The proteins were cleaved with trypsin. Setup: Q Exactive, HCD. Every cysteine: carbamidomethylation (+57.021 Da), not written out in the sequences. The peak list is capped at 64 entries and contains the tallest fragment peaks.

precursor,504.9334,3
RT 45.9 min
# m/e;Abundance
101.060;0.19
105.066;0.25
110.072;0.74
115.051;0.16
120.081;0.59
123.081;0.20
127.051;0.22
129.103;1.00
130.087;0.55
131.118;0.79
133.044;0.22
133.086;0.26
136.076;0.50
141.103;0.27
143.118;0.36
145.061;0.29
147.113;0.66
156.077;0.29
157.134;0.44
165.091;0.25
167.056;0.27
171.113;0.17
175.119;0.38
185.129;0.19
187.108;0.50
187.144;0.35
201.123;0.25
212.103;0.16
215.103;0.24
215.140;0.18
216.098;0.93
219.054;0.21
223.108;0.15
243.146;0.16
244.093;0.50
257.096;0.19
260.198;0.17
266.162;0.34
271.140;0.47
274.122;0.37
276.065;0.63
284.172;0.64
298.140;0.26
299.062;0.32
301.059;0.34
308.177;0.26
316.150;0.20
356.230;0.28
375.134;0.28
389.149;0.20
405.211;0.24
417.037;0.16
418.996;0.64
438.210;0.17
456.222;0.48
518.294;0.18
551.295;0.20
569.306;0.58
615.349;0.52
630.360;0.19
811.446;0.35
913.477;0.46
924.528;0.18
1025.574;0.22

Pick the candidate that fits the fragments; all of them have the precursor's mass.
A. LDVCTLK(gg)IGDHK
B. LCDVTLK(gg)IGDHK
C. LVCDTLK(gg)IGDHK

LCDVTLK(gg)IGDHK, option B. The b and y ions that match come to 7 for A, 9 for B and 7 for C.

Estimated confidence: 0.99
Assigned peaks:
immonium H	110.072
y1-H2O	129.103
y1-NH3	130.087
immonium C(cam)	133.044
y1	147.113
y2-H2O	266.162
b2	274.122
y2	284.172
internal DVT-H2O	298.140
internal DVT	316.150
internal CDV	375.134
b3	389.149
y4-H2O	438.210
y4	456.222
y5-H2O	551.295
y5	569.306
y6	811.446
y7	924.528
y8	1025.574